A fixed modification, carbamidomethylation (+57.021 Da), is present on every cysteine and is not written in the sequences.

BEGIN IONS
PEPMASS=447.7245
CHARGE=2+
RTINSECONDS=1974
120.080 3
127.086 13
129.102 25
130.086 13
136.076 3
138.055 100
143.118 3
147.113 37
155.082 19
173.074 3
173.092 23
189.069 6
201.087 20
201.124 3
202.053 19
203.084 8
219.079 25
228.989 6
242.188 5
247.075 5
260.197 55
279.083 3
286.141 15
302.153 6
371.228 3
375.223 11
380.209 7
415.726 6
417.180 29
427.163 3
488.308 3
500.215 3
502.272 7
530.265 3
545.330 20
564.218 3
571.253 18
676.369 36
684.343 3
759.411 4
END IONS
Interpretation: AM(ox)MGIDIK [low] / SMMGIDIK [low]
Neutral mass: 893.434 Da
Annotation (top candidate):
* 147.11 = y1
* 260.20 = y2
* 375.22 = y3
* 488.31 = y4
* 545.33 = y5
* 676.37 = y6
* 219.08 = b2
* 129.10 = y1-H2O
* 130.09 = y1-NH3
* 242.19 = y2-H2O
* 759.41 = y7-CH4SO
* 155.08 = b2-CH4SO
* 571.25 = b6-CH4SO
* 415.73 = parent-CH4SO++
* 286.14 = internal GID
* 302.15 = internal MGI
* 417.18 = internal MGID

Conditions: Digest: trypsin. How were the spectra acquired? On Orbitrap Exploris 480, using HCD.